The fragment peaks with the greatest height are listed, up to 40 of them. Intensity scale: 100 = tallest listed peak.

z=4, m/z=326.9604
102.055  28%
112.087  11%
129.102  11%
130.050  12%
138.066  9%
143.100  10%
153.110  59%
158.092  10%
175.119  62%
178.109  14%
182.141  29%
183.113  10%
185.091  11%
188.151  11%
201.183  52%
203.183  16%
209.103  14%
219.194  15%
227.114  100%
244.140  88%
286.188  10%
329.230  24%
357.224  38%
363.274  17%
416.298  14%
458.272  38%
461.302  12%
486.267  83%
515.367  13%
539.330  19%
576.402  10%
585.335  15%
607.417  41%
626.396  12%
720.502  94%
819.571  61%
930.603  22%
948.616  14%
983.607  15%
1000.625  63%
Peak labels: 175.119: y1, 607.417: y2, 720.502: y3, 819.571: y4, 948.616: y5, 244.140: b2, 357.224: b3, 486.267: b4, 585.335: b5, 158.092: y1-NH3, 930.603: y5-H2O, 227.114: b2-NH3, 329.230: a3, 458.272: a4, 102.055: imm(E), 112.087: imm(R-NH3)
Candidate peptides:
  SRIEVLK[iTRAQ8plex]R: confident, 99%
Mods: an iTRAQ 8-plex tag on K7
Molecular formula: C50[13C]7H105N18[15N]O15
Theoretical neutral mass: 1303.8243 Da
Bond coverage: 6 of 7
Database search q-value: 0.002
Protein's organism: Homo sapiens
Measured neutral mass: 1303.812 Da
Order taken from the database: S1-R2

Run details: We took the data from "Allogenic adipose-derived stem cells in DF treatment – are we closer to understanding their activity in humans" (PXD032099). The sample comes from Homo sapiens. The digestion used trypsin. For these measurements the instrument was Q Exactive. Fragments with a clear isotope pattern were recalculated as singly charged ions.